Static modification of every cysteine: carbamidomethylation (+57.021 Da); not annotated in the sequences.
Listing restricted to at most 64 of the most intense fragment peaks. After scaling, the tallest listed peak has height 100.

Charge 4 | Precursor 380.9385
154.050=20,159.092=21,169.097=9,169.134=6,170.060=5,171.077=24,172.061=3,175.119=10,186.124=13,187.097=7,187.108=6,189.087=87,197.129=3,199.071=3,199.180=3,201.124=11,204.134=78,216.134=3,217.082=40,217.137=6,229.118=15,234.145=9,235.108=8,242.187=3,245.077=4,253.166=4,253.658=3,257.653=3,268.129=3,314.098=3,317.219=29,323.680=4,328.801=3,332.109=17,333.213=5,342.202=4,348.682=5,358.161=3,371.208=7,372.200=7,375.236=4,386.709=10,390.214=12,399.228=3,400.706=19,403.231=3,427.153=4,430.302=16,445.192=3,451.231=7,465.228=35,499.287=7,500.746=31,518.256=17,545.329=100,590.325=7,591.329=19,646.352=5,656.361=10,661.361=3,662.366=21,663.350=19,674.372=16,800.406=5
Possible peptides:
* LRTYEHEAMWGK - 99%
Precursor error: +0.5 ppm; Intensity explained: 29%; Backbone bonds with an ion: 7 of 11; Source protein: Serine-protein kinase ATM (ATM, Q13315); Residues: 2033-2044; Organism: Homo sapiens; Neutral mass: 1519.725 Da; Residues the ladder does not order: L1-T3, Y4-E5, G11-K12
Matched peaks: imm(W) at 159.092, b3++ at 186.124, y3-NH3++ at 187.097, y2-NH3 at 187.108, y2 at 204.134, b2-NH3 at 253.166, y3-H2O at 372.200, y3 at 390.214, b6++ at 400.706, b7++ at 465.228, b8++ at 500.746, b5 at 663.350, b6 at 800.406

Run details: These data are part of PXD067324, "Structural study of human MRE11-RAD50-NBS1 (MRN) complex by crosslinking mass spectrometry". Organism of origin: Homo sapiens. Experimental condition: material: purified recombinant MRN complex with ATM and DNA; strain: Expi293F (expression host); treatment: BS3 crosslinking with 80 bp dsDNA, ATP and ATM; extract: in-gel trypsin digest. The proteins underwent trypsin digestion. Acquisition instrument: Orbitrap Exploris 480. These are deconvoluted peaks, so an ion of higher charge, the precursor included, can appear at its 1+ m/z.